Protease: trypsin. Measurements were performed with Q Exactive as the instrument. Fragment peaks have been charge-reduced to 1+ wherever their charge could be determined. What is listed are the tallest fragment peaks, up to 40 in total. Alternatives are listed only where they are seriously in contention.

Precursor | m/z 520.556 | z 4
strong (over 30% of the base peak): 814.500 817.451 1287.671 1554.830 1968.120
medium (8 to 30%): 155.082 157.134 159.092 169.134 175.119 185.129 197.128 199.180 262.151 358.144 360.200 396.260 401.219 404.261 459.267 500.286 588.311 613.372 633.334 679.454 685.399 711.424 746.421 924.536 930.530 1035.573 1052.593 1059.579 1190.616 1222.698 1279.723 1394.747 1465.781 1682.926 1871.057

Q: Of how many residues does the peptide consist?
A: Peptide length = 19 residues.

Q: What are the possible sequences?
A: IAIVKPGIPMEIALNKESR (99%)

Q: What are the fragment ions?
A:
mz,ion
155.082,int PG
157.134,a2
175.119,y1
185.129,b2
262.151,y2
358.144,int PME
396.260,int KPGI
633.334,y5
679.454,b7
746.421,y6
817.451,y7
930.530,y8
1059.579,y9
1190.616,y10
1287.671,y11
1554.830,y14
1682.926,y15

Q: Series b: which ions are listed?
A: b2 and b7.

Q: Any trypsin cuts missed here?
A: Cleavage was missed after K16, for a total of 1.